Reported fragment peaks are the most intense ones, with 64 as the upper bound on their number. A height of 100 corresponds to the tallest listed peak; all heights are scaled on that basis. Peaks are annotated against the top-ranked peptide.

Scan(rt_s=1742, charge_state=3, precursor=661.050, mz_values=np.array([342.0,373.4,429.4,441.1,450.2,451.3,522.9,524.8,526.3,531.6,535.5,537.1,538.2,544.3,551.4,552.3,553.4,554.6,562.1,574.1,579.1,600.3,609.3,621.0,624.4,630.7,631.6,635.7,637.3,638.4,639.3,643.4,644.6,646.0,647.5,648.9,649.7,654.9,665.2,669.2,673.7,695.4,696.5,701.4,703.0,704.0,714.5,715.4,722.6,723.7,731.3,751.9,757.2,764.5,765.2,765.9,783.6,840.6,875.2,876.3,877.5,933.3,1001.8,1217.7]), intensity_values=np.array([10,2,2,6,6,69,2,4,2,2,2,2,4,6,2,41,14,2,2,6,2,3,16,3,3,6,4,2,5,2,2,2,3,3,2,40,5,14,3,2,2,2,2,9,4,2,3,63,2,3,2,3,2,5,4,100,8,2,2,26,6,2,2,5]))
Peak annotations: 451.3 -> y1; 552.3 -> y2; 764.5 -> y4; 876.3 -> b5; 1217.7 -> b8; 609.3 -> b8^2; 715.4 -> b10^2; 765.9 -> b11^2; 647.5 -> y3-H2O; 654.9 -> p-H2O^3; 877.5 -> b5 M+1
Match: (itraq8)-VEETLPDEVLTK(itraq8) (prob. 90%)
PTMs: an iTRAQ 8-plex tag on the N-terminus and an iTRAQ 8-plex tag on K12; Chemical formula: C74[13C]14H149N19[15N]2O29; Monoisotopic mass: 1980.1240 Da; Explained intensity: 61%; Cleavages seen: 4 of 11; Protein match: Flavoprotein-like protein YCP4 (YCP4, P25349); Precursor neutral mass: 1980.128 Da; Order not shown by the fragments: V1-L5, P6-E8, V9-L10

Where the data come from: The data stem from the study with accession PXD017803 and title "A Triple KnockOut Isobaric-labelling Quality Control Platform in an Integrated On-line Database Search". The sample derives from Saccharomyces cerevisiae. The study presents a quality control platform for isobaric-tag (TMTpro) quantification built on a Triple Knock-Out yeast digest standard, in which knockout channels reveal ratio compression from ion interference. Labelled standard digests are acquired with different acquisition methods to compare interference and instrument performance. Yeast digests labelled with TMTpro following the SL-TMT protocol; analysed on Orbitrap Fusion/Fusion Lumos by real-time search SPS-MS3 or high-resolution MS2. Protein cleavage by trypsin. Acquired with CID fragmentation. Fragments were measured at unit resolution, so match them within 0.5 m/z.